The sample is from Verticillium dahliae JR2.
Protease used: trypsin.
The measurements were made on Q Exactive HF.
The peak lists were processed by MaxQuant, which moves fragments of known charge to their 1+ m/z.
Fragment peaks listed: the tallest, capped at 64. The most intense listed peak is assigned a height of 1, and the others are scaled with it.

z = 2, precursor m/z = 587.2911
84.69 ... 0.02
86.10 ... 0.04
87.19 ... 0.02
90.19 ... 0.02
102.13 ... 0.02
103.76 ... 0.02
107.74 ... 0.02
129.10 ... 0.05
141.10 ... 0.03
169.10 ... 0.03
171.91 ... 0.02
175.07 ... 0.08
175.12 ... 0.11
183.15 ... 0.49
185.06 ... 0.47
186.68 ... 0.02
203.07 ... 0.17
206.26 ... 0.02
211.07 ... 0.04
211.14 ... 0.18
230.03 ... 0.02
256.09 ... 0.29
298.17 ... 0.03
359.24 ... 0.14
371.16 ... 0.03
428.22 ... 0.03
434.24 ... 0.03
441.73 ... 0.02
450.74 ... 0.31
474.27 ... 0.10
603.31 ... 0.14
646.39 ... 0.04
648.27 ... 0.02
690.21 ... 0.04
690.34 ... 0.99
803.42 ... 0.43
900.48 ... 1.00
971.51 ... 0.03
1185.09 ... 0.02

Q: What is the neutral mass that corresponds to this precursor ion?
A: Result 1172.568 Da; calc: (m/z − 1.00728) × 2.

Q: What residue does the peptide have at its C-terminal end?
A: It is arginine (R).

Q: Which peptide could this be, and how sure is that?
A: DSAPLSEDALR 0.99

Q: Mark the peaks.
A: y1+ at 175.12; y3+ at 359.24; y4+ at 474.27; y5+ at 603.31; y6+ at 690.34; y7+ at 803.42; y8+ at 900.48; y8++ at 450.74; y9+ at 971.51; b2+ at 203.07; b4+ at 371.16; y8-H2O++ at 441.73; b2-H2O+ at 185.06; b3-H2O+ at 256.09; a2+ at 175.07; AP-CO internal at 141.10; AP internal at 169.10; PL-CO internal at 183.15; PL internal at 211.14; PLS internal at 298.17; imm(L/I) at 86.10

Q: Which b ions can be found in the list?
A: b2 and b4.

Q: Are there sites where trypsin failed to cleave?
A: Missed sites: 0.

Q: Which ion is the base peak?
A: The ion observed at m/z 900.48 is y8+. It represents the last 8 residues (PLSEDALR), charge 1+.

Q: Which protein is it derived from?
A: MGS-like domain-containing protein (BJF96_g4752, A0A2J8CVR0), residues 407 to 417.